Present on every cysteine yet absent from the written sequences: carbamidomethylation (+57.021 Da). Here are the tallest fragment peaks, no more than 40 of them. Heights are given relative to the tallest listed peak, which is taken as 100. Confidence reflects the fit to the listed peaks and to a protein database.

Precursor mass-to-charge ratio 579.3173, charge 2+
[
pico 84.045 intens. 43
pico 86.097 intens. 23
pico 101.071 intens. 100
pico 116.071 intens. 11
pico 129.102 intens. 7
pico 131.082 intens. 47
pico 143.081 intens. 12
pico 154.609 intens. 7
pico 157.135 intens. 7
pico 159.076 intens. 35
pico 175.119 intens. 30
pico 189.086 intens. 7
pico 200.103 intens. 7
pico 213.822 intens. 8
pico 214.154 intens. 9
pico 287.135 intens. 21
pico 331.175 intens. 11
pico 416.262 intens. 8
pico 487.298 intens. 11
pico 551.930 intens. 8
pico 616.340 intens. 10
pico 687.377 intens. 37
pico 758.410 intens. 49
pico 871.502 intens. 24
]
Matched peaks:
- 101.071: Q immonium
- 758.410: y_7
- 131.082: a_2
- 84.045: E-H2O immonium
- 687.377: y_6
- 159.076: b_2
- 175.119: y_1
- 871.502: y_8
- 86.097: L/I immonium
- 287.135: b_3
- 143.081: int. AA
- 487.298: y_4
- 616.340: y_5
- 416.262: y_3
- 200.103: int. AQ
Ranking:
  SAQLAAEAIQR, almost certain
Calculated monoisotopic mass: 1156.6200 Da
Intensity explained: 86%
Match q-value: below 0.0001
Measured neutral mass: 1156.620 Da

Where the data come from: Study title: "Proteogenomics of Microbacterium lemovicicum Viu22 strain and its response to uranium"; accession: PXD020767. Species: Microbacterium sp. LEw-1055. Sample conditions: strain: Viu22. Peptides were produced with trypsin as the protease. Data acquired on Q Exactive HF.